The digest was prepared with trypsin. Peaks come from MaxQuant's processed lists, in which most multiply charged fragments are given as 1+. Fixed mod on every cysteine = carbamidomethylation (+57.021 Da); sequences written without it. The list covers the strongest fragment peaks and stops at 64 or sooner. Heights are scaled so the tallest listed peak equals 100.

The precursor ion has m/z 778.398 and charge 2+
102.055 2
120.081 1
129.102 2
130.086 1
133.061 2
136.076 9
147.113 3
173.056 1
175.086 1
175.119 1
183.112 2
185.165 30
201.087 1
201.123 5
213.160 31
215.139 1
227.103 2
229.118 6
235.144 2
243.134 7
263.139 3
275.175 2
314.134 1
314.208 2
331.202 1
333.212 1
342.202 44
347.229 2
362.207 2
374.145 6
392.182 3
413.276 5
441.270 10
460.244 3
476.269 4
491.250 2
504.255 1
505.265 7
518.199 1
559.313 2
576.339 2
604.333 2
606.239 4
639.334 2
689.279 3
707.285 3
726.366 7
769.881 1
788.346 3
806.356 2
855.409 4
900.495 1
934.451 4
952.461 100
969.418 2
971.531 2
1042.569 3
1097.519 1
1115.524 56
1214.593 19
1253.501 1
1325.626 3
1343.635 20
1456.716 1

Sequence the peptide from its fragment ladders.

Given a precursor m/z of 778.398 and a charge of 2+, the neutral mass equals 1554.781 Da.

y series, read from the C-terminus, beginning at water plus a proton (19.018):
y1 147.113: +128.095 = K
y3 347.229: +200.116 = a gap (could be L/I + S, or T + V, in either order)
y4 476.269: +129.040 = E
y5 639.334: +163.065 = Y
y6 726.366: +87.032 = S
y7 855.409: +129.043 = E
y8 952.461: +97.052 = P
y9 1115.524: +163.063 = Y
y10 1214.593: +99.069 = V
y11 1343.635: +129.042 = E
y12 1456.716: +113.081 = L/I
Last y -> MH+ (whole peptide): 99.07 = V

The b series goes from the N-terminus, and its starting value is a proton (1.007):
b2 213.160: +212.153 = a gap (could be L/I + V, in either order)
b3 342.202: +129.042 = E
b4 441.270: +99.068 = V
b5 604.333: +163.063 = Y

These steps get as far as VLEVYPESYE[200.116 Da]K, leaving the gaps open. I and L are not distinguished.

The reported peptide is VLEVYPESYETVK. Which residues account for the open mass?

200.116: TV, 200.116 by calculation
Calculated mass 1554.782 Da; observed 1554.781 Da.

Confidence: firm
Explained peaks: 147.113 is y1 +K; 347.229 is y3 +TV; 476.269 is y4 +E; 639.334 is y5 +Y; 726.366 is y6 +S; 855.409 is y7 +E; 952.461 is y8 +P; 1115.524 is y9 +Y; 1214.593 is y10 +V; 1343.635 is y11 +E; 1456.716 is y12 +L; 213.160 is b2 +VL; 342.202 is b3 +E; 441.270 is b4 +V; 604.333 is b5 +Y; 129.102 is y1-H2O; 130.086 is y1-NH3; 934.451 is y8-H2O; 1097.519 is y9-H2O; 1325.626 is y11-H2O; 185.165 is a2; 314.208 is a3; 413.276 is a4; 576.339 is a5; 769.881 is p-NH3++; 183.112 is internal-TV-H2O; 201.123 is internal-TV; 215.139 is internal-LE-CO; 227.103 is internal-PE; 229.118 is internal-EV; 235.144 is internal-VY-CO; 243.134 is internal-LE; 263.139 is internal-VY; 314.134 is internal-PES; 392.182 is internal-EVY; 505.265 is internal-LEVY; 606.239 is internal-PESYE; 707.285 is internal-PESYET; 102.055 is immonium E; 136.076 is immonium Y